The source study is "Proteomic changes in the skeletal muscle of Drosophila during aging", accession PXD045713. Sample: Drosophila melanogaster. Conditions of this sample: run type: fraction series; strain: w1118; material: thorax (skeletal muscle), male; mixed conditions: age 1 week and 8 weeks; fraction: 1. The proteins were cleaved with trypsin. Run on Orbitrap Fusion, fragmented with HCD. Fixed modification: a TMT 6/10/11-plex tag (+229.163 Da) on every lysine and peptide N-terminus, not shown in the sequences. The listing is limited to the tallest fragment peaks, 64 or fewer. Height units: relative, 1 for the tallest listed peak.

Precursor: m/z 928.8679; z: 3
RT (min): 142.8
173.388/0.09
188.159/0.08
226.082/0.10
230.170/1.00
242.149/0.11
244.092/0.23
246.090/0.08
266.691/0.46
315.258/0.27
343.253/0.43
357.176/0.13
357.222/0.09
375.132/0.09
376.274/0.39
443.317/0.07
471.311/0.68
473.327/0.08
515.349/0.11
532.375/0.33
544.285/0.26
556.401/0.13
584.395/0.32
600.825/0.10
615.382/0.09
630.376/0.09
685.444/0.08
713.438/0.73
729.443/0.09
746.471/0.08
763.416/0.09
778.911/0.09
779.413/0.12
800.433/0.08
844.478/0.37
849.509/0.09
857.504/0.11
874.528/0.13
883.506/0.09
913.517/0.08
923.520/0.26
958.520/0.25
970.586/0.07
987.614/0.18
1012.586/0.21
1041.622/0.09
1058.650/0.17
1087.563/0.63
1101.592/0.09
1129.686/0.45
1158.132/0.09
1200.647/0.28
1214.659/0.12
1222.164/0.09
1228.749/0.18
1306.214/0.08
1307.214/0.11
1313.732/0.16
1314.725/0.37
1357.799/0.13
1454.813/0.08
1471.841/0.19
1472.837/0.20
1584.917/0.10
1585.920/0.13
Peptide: LQIEMNELLNEVAALQVDRK
ID confidence: 0.90
Alternatives: n/a
Modifications: only the fixed ones
Elemental formula: C116[13C]8H212N30[15N]2O37S
Monoisotopic mass: 2783.5621 Da
Intensity explained: 78%
Bonds covered: 18 of 19
Protein match: Dynactin subunit 2 (DCTN2-p50, Q7K2D2)
Organism: Drosophila melanogaster
Precursor neutral mass: 2783.582 Da
Marked peaks: 376.27 [y1] | 532.38 [y2] | 266.69 [y2^2+] | 746.47 [y4] | 874.53 [y5] | 987.61 [y6] | 1058.65 [y7] | 1129.69 [y8] | 1228.75 [y9] | 1357.80 [y10] | 1471.84 [y11] | 1584.92 [y12] | 849.51 [y13^2+] | 343.25 [b1] | 471.31 [b2] | 584.40 [b3] | 713.44 [b4] | 844.48 [b5] | 958.52 [b6] | 1087.56 [b7] | 1200.65 [b8] | 1313.73 [b9] | 515.35 [y2-NH3] | 630.38 [y3-NH3] | 729.44 [y4-NH3] | 857.50 [y5-NH3] | 970.59 [y6-NH3] | 1041.62 [y7-NH3] | 1454.81 [y11-NH3] | 315.26 [a1] | 443.32 [a2] | 556.40 [a3] | 685.44 [a4] | 226.08 [internal NE-H2O] | 242.15 [internal QI] | 244.09 [internal NE] | 246.09 [internal MN] | 357.18 [internal NEL] | 375.13 [internal EMN] | 230.17 [intact tag] | 1472.84 [y11 iso1] | 1585.92 [y12 iso1]